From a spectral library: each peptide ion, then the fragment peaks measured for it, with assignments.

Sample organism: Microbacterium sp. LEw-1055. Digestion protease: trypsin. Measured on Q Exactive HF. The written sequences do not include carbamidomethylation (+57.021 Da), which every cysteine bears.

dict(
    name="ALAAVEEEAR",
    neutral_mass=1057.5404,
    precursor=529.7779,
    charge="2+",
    peak_list={
    84.045: (7, "immonium E-H2O"),
    84.081: 18,
    86.097: (100, "immonium L/I"),
    110.072: 6,
    112.087: (6, "immonium R-NH3"),
    129.102: 9,
    136.075: 7,
    137.898: 6,
    147.114: 6,
    157.133: (60, "a2"),
    175.119: (30, "y1"),
    185.129: (46, "b2"),
    185.165: 8,
    213.061: 11,
    246.155: (18, "y2"),
    256.165: (20, "b3"),
    375.196: (6, "y3"),
    504.242: (7, "y4"),
    633.293: 16,
    732.352: (10, "y6")
}
)
Confidence: almost certain